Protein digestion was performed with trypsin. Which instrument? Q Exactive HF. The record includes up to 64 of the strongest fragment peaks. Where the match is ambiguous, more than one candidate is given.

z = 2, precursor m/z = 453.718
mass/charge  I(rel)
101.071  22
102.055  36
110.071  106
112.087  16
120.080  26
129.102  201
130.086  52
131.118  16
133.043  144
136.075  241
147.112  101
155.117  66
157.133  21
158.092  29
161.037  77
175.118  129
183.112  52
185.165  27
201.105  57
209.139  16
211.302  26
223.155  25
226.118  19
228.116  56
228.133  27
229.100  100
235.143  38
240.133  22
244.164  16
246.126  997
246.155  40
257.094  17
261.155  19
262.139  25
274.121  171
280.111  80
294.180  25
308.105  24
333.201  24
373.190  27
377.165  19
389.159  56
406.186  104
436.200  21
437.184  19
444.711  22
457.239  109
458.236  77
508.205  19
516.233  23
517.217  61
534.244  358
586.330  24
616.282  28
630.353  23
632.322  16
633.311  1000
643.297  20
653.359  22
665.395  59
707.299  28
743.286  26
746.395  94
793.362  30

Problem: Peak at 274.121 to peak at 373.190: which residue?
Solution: Subtraction gives 99.069, which matches the residue mass of valine (V) (99.068).

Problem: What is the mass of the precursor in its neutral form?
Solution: Take the m/z, subtract 1.00728, multiply what remains by 2, and you get 905.421 Da.

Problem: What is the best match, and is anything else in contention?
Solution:
  C[Carbamidomethyl]IVQC[Carbamidomethyl]AR (secure)

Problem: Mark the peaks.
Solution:
mz,ion
175.118,y1
246.155,y2
406.186,y3
534.244,y4
633.311,y5
746.395,y6
274.121,b2
373.190,b3
158.092,y1-17
389.159,y3-17
516.233,y4-18
517.217,y4-17
616.282,y5-17
133.043,a1
246.126,a2
444.711,prec-18^2+
228.133,int VQ
101.071,imm. Q
112.087,imm. R-17

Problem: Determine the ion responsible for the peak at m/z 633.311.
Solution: Assignment for m/z 633.311: y5, i.e. the last 5 residues (VQCAR), charge 1+.

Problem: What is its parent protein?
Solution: Annexin (LOC116308481, A0A6P8JAL5, Actinia tenebrosa), residues 451 to 457.